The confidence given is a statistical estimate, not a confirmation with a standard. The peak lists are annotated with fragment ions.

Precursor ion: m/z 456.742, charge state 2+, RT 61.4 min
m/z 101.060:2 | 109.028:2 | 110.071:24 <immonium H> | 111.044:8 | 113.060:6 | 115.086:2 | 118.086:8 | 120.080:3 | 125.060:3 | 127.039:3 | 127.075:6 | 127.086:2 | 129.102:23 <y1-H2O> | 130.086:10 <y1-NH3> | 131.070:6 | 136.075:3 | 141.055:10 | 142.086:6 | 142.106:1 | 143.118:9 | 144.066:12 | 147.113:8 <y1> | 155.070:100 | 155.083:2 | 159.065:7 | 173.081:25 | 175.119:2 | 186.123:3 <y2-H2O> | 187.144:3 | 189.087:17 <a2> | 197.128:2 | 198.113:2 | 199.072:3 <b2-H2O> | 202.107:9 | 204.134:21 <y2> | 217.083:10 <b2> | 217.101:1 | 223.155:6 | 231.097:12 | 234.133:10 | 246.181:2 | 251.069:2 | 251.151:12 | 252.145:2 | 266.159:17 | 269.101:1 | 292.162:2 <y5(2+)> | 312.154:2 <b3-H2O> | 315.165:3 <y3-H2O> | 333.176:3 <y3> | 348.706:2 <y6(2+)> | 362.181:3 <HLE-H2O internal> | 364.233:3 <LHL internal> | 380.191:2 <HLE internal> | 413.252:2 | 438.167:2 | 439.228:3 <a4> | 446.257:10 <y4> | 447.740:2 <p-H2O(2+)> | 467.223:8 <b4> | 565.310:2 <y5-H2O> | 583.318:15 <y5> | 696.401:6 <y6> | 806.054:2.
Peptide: DTLHLEGK
P(correct): 95%
Formula: C39H65N11O14
Monoisotopic mass: 911.4712 Da
Intensity explained: 38%
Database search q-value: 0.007
Neutral mass: 911.469 Da
Order not fixed by the main ion series: D1-T2

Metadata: Digestion of the proteins employed trypsin. The instrument was Q Exactive, and the fragmentation method was HCD.